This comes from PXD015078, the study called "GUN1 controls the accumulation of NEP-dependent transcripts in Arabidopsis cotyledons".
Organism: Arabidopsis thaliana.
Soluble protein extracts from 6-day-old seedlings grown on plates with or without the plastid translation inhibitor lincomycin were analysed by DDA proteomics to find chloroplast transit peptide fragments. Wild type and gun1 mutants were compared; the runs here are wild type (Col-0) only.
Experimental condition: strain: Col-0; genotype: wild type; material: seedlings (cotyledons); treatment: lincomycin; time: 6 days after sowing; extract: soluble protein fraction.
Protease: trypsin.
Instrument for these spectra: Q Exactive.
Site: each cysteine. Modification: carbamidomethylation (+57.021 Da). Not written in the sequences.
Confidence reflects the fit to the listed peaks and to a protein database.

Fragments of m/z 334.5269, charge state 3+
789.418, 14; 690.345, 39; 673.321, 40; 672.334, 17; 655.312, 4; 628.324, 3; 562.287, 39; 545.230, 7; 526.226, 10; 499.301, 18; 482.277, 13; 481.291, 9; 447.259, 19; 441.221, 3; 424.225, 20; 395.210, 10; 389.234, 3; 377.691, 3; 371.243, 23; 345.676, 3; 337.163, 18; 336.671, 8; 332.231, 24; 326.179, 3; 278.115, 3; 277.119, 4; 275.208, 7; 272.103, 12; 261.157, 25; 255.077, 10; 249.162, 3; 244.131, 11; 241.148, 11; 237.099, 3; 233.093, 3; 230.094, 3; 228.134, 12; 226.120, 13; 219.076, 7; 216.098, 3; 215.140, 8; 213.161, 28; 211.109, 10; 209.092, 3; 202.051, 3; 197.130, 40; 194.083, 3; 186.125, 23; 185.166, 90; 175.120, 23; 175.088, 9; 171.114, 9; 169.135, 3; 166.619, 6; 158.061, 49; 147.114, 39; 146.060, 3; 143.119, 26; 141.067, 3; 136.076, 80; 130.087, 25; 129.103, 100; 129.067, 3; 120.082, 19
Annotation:
| m/z | ion |
|---|---|
| 147.114 | y1+ +K |
| 275.208 | y2+ +K |
| 332.231 | y3+ +G |
| 166.619 | y3++ |
| 447.259 | y4+ +D |
| 562.287 | y5+ +D |
| 690.345 | y6+ +Q |
| 345.676 | y6++ |
| 789.418 | y7+ +V |
| 395.210 | y7++ |
| 213.161 | b2+ +VL |
| 129.103 | y1-H2O+ |
| 130.087 | y1-NH3+ |
| 672.334 | y6-H2O+ |
| 673.321 | y6-NH3+ |
| 336.671 | y6-H2O++ |
| 337.163 | y6-NH3++ |
| 185.166 | a2+ |
Likeliest peptide: VLVQDDGKK [99%]
Modified residues: none; Calculated monoisotopic mass: 1000.5553 Da; Precursor error: +3.5 ppm; Bonds covered: 7 of 8; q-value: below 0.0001; Measured neutral mass: 1000.559 Da